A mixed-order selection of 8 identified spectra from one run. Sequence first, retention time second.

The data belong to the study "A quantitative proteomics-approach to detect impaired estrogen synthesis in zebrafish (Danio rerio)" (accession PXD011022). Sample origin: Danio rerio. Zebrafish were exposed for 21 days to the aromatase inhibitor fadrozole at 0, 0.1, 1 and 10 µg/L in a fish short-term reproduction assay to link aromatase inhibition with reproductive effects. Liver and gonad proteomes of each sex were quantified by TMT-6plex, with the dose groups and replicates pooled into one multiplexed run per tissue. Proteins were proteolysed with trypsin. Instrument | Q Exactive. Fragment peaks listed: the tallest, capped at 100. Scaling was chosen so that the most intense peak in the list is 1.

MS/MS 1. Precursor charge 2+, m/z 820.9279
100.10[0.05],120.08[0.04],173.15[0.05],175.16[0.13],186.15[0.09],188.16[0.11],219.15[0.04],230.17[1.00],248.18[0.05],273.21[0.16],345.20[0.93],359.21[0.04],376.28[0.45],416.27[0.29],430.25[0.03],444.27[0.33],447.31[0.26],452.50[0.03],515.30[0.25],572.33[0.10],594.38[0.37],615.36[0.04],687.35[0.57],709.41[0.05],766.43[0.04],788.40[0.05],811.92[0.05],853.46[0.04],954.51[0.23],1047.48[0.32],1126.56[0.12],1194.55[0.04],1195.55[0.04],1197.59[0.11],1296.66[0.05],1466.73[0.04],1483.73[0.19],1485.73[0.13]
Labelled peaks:
y1 +K[+229.1629] 376.28
y2 +A 447.31
y3 +F 594.38
y4 +D 709.41
y5 +G 766.43
y6 +S 853.46
y7 +T 954.51
y9 +GD 1126.56
y10 +A 1197.59
y11 +V 1296.66
b1 +[+229.1629]-D 345.20
b2 +V 444.27
b3 +A 515.30
b4 +G 572.33
b5 +D 687.35
b6 +T 788.40
b9 +SGD 1047.48
b10 +F 1194.55
a2 416.27
precursor-H2O(2+) 811.92
F immonium 120.08
tag ion 230.17
b10+i 1195.55
Top hit: [+229.1629]-DVAGDTSGDFAK[+229.1629] 0.99
Eluted at 21.6 min

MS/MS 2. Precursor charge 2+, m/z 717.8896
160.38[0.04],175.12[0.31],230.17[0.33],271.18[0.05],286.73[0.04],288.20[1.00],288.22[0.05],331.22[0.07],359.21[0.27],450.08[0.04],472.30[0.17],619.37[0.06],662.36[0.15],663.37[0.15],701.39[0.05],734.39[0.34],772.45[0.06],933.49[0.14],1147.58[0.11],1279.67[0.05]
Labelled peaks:
y1 +R 175.12
y2 +I 288.20
y6 701.39
b1 +[+229.1629]-E 359.21
b2 +I 472.30
b3 +F 619.37
b4 +D 734.39
b6 +QA 933.49
b8 +VD 1147.58
y2-NH3 271.18
a1 331.22
tag ion 230.17
Top hit: [+229.1629]-EIFDQAVDIR 0.99
Eluted at 53.6 min

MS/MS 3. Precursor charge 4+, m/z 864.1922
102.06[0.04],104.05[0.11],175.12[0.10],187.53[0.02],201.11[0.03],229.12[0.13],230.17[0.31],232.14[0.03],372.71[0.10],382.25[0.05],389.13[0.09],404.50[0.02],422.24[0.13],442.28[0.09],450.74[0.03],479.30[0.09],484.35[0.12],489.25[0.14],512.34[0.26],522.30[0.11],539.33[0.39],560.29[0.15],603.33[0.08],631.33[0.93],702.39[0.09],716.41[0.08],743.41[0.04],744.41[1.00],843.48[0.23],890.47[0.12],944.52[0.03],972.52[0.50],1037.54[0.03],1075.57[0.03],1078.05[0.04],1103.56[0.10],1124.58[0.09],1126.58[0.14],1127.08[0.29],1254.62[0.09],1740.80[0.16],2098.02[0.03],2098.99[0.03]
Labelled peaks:
y1 +R 175.12
y2 +G 232.14
y4 +PL 442.28
y5 +P 539.33
y6 +Y 702.39
y8 +ST 890.47
y9 +F 1037.54
y10 +S 1124.58
y15 1740.80
y17(2+) +GK[+229.1629] 1078.05
y18(2+) +P 1126.58
b3 +[+229.1629]-SGD 489.25
b4 +A 560.29
b5 +A 631.33
b6 +I 744.41
b7 +V 843.48
b8 +E 972.52
b9 +M 1103.56
y5-NH3 522.30
a5 603.33
a6 716.41
a8 944.52
a9 1075.57
int VE 229.12
int PMC[+57.0215] 389.13
int PGK[+229.1629] 512.34
E immonium 102.06
M immonium 104.05
tag ion 230.17
y18(2+)+i 1127.08
Top hit: [+229.1629]-SGDAAIVEMVPGK[+229.1629]PMC[+57.0215]VESFSTYPPLGR 0.99
Eluted at 85.5 min

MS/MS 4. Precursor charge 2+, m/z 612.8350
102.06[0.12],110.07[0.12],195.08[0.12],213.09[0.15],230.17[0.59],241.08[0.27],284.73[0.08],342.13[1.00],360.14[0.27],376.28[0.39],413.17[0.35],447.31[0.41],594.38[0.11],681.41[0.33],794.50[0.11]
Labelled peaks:
y1 +K[+229.1629] 376.28
y2 +A 447.31
y3 +F 594.38
y4 +S 681.41
y5 +I 794.50
b3 +[+42.0106]-SET 360.14
b2-H2O 241.08
b3-H2O 342.13
b4-H2O 413.17
a1 102.06
tag ion 230.17
Top hit: [+42.0106]-SETAISFAK[+229.1629] 0.99
Eluted at 35.4 min

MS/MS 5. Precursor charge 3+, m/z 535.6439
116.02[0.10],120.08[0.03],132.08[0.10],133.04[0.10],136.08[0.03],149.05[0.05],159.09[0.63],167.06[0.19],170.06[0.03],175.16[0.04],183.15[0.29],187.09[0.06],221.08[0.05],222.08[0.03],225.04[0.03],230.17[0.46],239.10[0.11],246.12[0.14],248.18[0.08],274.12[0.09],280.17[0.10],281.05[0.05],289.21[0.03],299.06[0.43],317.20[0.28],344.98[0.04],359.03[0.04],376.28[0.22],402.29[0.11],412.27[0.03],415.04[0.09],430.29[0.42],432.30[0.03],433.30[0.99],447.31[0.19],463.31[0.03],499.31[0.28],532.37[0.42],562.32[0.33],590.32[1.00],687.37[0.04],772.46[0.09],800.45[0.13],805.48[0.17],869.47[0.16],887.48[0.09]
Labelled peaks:
y1 +K[+229.1629] 376.28
y2 +G 433.30
y3 +V 532.37
y5 +SW 805.48
b1 +[+229.1629]-S 317.20
b2 +L 430.29
b3 +C[+57.0215] 590.32
b4 +P 687.37
b5 +I 800.45
b6 +S 887.48
y7-H2O(2+) 499.31
b2-H2O 412.27
b6-H2O 869.47
a1 289.21
a2 402.29
a3 562.32
a5 772.46
int SW-CO 246.12
int SW 274.12
C(cam) immonium 133.04
W immonium 159.09
tag ion 230.17
Top hit: [+229.1629]-SLC[+57.0215]PISWVGK[+229.1629] 0.99
Eluted at 70.0 min

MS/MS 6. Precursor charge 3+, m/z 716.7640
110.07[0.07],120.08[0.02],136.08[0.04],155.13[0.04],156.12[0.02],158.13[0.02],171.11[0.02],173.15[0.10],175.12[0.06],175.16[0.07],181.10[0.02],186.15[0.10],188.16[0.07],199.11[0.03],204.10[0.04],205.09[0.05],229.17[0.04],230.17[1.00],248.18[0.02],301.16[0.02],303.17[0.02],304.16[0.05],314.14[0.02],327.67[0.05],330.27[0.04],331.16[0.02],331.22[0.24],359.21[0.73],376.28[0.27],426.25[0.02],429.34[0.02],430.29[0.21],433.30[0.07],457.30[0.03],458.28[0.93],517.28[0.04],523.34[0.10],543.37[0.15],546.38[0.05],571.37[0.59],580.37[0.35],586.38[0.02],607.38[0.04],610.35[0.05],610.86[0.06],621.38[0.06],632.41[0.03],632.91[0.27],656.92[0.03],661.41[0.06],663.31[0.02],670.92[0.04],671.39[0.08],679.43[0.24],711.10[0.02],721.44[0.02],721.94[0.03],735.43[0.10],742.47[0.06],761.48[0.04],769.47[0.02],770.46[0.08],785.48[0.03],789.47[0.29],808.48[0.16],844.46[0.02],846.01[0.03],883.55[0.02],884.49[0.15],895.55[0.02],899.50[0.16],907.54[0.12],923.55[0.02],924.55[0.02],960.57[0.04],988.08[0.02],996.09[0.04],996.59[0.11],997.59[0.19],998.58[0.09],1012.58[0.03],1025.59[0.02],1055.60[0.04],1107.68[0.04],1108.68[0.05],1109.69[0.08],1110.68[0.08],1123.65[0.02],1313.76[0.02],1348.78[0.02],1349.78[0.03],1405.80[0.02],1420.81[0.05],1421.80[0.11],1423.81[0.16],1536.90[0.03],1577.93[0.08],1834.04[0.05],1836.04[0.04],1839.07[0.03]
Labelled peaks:
y1 +K[+229.1629] 376.28
y2 +F 523.34
y3 +G 580.37
y4 +V 679.43
y5 +E 808.48
y6 +V 907.54
y7(2+) +K[+229.1629] 632.91
y10 +PTD 1577.93
y10(2+) 789.47
y11(2+) +I 846.01
y12(2+) +V 895.55
b1 +[+229.1629]-E 359.21
b2 +V 458.28
b3 +I 571.37
b5 +PT 769.47
b6 +D 884.49
b7(2+) +K[+229.1629] 621.38
b8(2+) +V 670.92
b9(2+) +E 735.43
a1 331.22
a2 430.29
a3 543.37
precursor-NH3(3+) 711.10
int PT-CO 171.11
int PT-H2O 181.10
int PT 199.11
int VGF 304.16
int PTD 314.14
int K[+229.1629]VE 586.38
int PTDK[+229.1629] 671.39
int PTDK[+229.1629]V 770.46
int PTDK[+229.1629]VE 899.50
F immonium 120.08
tag ion 230.17
Top hit: [+229.1629]-EVIPTDK[+229.1629]VEVGFK[+229.1629] 0.99
Eluted at 46.0 min

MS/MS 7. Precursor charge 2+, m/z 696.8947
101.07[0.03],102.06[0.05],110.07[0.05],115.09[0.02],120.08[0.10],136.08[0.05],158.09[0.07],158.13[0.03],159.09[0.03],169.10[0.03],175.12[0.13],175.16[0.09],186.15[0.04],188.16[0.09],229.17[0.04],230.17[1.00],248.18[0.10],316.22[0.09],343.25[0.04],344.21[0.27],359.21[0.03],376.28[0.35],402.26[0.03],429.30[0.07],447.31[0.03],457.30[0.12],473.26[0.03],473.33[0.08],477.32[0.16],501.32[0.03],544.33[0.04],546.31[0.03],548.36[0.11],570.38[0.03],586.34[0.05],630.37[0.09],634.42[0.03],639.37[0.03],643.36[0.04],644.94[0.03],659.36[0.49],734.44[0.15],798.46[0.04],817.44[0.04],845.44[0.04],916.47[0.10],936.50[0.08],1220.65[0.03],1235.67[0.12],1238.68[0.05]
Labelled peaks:
y1 +K[+229.1629] 376.28
y2 +T 477.32
y3 +A 548.36
y4 +W 734.44
y6 +SD 936.50
b1 +[+229.1629]-N 344.21
b2 +L 457.30
b3 +S 544.33
b4 +D 659.36
b5 +W 845.44
b6 +A 916.47
y4-NH3(2+) 359.21
a1 316.22
a2 429.30
a5 817.44
W immonium 159.09
tag ion 230.17
Top hit: [+229.1629]-NLSDWATK[+229.1629] 0.99
Eluted at 35.7 min

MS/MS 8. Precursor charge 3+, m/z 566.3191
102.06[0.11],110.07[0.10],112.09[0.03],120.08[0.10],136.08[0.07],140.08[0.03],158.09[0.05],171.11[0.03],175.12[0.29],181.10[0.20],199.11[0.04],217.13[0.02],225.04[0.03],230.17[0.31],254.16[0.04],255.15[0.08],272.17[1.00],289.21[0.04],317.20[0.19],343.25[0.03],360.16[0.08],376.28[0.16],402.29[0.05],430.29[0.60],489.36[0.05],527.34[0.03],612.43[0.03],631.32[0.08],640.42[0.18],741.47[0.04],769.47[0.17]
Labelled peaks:
y1 +R 175.12
y2 +P 272.17
y5 +PFD 631.32
b1 +[+229.1629]-S 317.20
b2 +L 430.29
b3 +P 527.34
b4 +I 640.42
b5 +E 769.47
y1-NH3 158.09
y2-H2O 254.16
y2-NH3 255.15
a1 289.21
a2 402.29
a4 612.43
a5 741.47
int PT-CO 171.11
int PT-H2O 181.10
int PT 199.11
int PFD 360.16
E immonium 102.06
R-NH3 immonium 112.09
F immonium 120.08
tag ion 230.17
Top hit: [+229.1629]-SLPIEPTVPFDPR 0.99
Eluted at 60.6 min